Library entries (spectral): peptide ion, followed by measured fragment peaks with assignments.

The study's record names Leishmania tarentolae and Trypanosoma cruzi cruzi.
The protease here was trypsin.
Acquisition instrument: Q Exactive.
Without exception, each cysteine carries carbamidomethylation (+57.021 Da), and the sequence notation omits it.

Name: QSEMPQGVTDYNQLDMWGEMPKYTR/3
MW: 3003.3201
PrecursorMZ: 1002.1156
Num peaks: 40
210.025 100
211.009 9
212.018 6
216.098 26 b2
226.118 18 internal PQ
226.906 7
283.139 10 internal PQG
327.129 16 b3-18
328.112 11 b3-17
345.139 34 b3
382.207 16 internal PQGV
439.229 10 y3
458.168 16 b4-18
472.977 28
476.182 14 b4
542.307 6
551.975 11
598.283 13 internal PQGVTD
664.373 29 y5
683.288 6 b6-18
778.995 7
795.420 12 y6
839.374 7 b8-18
934.138 7
981.480 44 y8
982.471 17
1004.455 7
1070.486 9
1074.470 9 y17^2
1074.978 17 y17^2+i
1143.093 12
1152.522 19 y19^2
1167.560 28 y9
1256.560 12 y21-17^2
1257.097 7
1265.086 47 y21^2
1266.063 12
1298.593 24 y10
1413.629 28 y11
1526.689 9 y12
Probability correct: 99%

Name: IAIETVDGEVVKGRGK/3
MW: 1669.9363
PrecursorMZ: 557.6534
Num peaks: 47
120.081 16
129.102 26 y1-18
139.349 16
144.840 13
155.818 15
157.133 68 a2
167.262 14
173.127 16
178.054 28
185.128 71 b2
192.999 39
194.993 16
201.032 15
210.025 100
212.020 26
215.138 24
221.711 14
243.133 24
249.989 16
267.998 17
287.049 29
303.214 32
305.060 55
345.002 14
357.318 15
417.253 19 y4
465.279 25 y9^2
511.952 15
523.296 18
546.360 17
563.323 16 y11-18^2
572.326 30 y11^2
622.851 42 y12^2
623.355 45 y12^2+i
628.354 22
644.419 19 y6
677.886 17
678.878 25
687.373 19 y13^2
687.874 74
743.916 30 y14^2
744.402 26
779.935 34
1044.586 25 y10
1045.584 35
1181.074 17
1245.712 17
Probability correct: 99%

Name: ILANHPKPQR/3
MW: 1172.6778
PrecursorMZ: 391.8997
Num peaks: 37
82.229 3
86.097 44 imm. L/I
110.071 24 imm. H
112.545 2
119.172 2
129.102 3
136.467 2
149.023 100
167.034 18
175.118 8 y1
197.012 3
199.180 14 a2
227.175 3 b2
301.038 3
301.129 12
305.135 4
310.174 13
313.192 4 y5^2
319.048 4
323.146 5 internal ANH
369.199 8
381.722 7 y6^2
383.206 4 y3-17
385.512 3
400.230 7 y3
408.232 4
414.212 3
427.181 3
438.739 4 y7^2
465.747 4 y8-17^2
474.261 17 y8^2
482.282 16
528.323 3 y4
530.804 12 y9^2
625.378 42 y5
770.124 3
807.408 3
Probability correct: 85%
Could also be: LLANHPKPQR [10%]

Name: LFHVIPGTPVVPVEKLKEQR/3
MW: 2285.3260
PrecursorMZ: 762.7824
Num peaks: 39
159.276 4
169.134 10 internal PV-28
178.053 58
189.743 4
197.129 15 internal PV
206.032 5
209.139 5 internal HV-28
210.025 100
212.021 4
212.104 5
237.134 12 internal HV
256.130 11 internal PGT
268.712 5
296.197 8 internal PVV
302.170 11
303.177 13 y2
332.211 8
350.218 7 internal HVI
372.047 4
398.220 52 b3
452.251 8 internal PGTPV
469.292 5 a4
490.540 4
497.287 35 b4
519.850 4
551.320 11 internal PGTPVV
610.369 23 b5
646.811 4
673.407 6 y5
801.499 7 y6
814.468 5
865.492 6 b8
930.541 7 y7
978.220 5
1126.658 56 y9
1160.690 5 b11
1225.721 5 y10
1421.864 7 y12
1948.040 5
Probability correct: 99%